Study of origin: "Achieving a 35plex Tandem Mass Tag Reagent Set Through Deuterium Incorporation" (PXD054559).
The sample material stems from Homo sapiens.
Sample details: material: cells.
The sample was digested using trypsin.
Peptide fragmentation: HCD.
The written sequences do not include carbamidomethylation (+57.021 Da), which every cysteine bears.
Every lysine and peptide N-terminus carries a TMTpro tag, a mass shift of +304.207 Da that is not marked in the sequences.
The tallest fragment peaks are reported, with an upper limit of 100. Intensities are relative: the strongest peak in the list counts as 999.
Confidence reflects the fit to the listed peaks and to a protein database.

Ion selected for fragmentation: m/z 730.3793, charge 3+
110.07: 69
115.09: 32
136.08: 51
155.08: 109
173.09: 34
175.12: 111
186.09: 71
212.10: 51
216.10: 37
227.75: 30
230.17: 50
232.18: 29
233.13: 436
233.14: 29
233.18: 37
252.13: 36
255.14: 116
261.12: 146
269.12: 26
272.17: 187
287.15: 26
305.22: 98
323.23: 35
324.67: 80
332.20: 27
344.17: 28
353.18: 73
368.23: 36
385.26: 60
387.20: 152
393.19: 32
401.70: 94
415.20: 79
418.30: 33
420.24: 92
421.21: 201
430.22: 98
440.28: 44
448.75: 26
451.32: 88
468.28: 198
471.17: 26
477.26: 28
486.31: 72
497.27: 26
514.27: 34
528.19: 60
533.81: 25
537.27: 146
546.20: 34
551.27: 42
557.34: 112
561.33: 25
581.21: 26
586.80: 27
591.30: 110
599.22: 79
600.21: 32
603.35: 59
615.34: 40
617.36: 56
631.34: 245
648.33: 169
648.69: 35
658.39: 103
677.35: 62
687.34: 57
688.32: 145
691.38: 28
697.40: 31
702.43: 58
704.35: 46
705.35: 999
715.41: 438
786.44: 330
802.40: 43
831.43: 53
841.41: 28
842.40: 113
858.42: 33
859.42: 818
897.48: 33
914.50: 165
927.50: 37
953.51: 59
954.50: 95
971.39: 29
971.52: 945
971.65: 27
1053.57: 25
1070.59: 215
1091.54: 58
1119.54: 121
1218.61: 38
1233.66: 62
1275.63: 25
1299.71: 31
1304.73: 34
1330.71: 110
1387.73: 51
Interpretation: N(deam)GNGGPGPYVGQAGTATLPR
ID confidence: confident
Mods: deamidation on N1
Formula: C88[13C]7H150N26[15N]2O31
Monoisotopic mass: 2188.1197 Da
Source protein: Catenin delta-1 (CTNND1, O60716)
Location: 185-204
Protein's organism: Homo sapiens
Observed mass: 2188.116 Da
Assigned peaks: 175.12 -> y1+ | 272.17 -> y2+ | 385.26 -> y3+ | 486.31 -> y4+ | 557.34 -> y5+ | 658.39 -> y6+ | 715.41 -> y7+ | 786.44 -> y8+ | 914.50 -> y9+ | 971.52 -> y10+ | 1070.59 -> y11+ | 1233.66 -> y12+ | 1330.71 -> y13+ | 1387.73 -> y14+ | 420.24 -> b1+ | 477.26 -> b2+ | 591.30 -> b3+ | 648.33 -> b4+ | 705.35 -> b5+ | 802.40 -> b6+ | 859.42 -> b7+ | 1119.54 -> b9+ | 1218.61 -> b10+ | 1275.63 -> b11+ | 255.14 -> y2-NH3+ | 368.23 -> y3-NH3+ | 697.40 -> y7-H2O+ | 897.48 -> y9-NH3+ | 448.75 -> y9-H2O++ | 953.51 -> y10-H2O+ | 954.50 -> y10-NH3+ | 1053.57 -> y11-NH3+ | 687.34 -> b5-H2O+ | 688.32 -> b5-NH3+ | 841.41 -> b7-H2O+ | 842.40 -> b7-NH3+ | 677.35 -> a5+ | 831.43 -> a7+ | 1091.54 -> a9+ | 155.08 -> internal GP | 173.09 -> internal TA | 186.09 -> internal GQ | 212.10 -> internal GGP | 233.13 -> internal PY-CO | 252.13 -> internal PGP | 261.12 -> internal PY | 269.12 -> internal GGPG | 415.20 -> internal PGPY | 514.27 -> internal PGPYV | 136.08 -> imm Y | 305.22 -> whole tag